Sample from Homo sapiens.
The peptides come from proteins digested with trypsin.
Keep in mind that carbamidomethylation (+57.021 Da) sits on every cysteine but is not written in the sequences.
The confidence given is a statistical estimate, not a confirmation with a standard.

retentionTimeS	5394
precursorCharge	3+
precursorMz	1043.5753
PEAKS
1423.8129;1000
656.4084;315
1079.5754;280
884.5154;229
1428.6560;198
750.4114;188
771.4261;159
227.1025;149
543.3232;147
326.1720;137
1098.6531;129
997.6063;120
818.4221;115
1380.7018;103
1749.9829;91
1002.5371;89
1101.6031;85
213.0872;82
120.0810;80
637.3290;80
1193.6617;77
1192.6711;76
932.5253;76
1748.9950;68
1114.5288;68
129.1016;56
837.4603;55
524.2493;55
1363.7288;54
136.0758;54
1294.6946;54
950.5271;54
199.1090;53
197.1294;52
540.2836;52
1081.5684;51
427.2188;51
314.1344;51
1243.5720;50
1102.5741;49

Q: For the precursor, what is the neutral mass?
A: That works out to 3127.704 Da: (m/z − 1.00728) × 3.

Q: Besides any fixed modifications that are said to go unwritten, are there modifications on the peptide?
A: None.

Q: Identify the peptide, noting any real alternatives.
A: GISHELISLEITSPEVPDLTIIDLPGITR
How sure: 0.99

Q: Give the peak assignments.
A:
m/z 1423.8129: y13
m/z 656.4084: y6
m/z 1079.5754: b10
m/z 884.5154: y8
m/z 750.4114: b7
m/z 771.4261: y7
m/z 227.1025: PE internal
m/z 543.3232: y5
m/z 326.1720: PEV internal
m/z 1098.6531: y10
m/z 997.6063: y9
m/z 213.0872: PD internal
m/z 637.3290: b6
m/z 1192.6711: b11
m/z 932.5253: b9-H2O
m/z 1748.9950: y16
m/z 837.4603: b8
m/z 524.2493: b5
m/z 950.5271: b9
m/z 199.1090: PE-CO internal
m/z 197.1294: VP internal
m/z 540.2836: b10(2+)
m/z 1081.5684: y20-NH3(2+)
m/z 427.2188: PDLT internal
m/z 314.1344: SPE internal

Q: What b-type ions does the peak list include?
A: b5, b6, b7, b8, b9, b10 and b11.

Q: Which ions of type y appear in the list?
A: y5, y6, y7, y8, y9, y10, y13 and y16.

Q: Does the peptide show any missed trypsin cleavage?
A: No missed sites.

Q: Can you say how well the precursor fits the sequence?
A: Using the theoretical m/z of 1043.5745, one obtains an error of +0.8 ppm.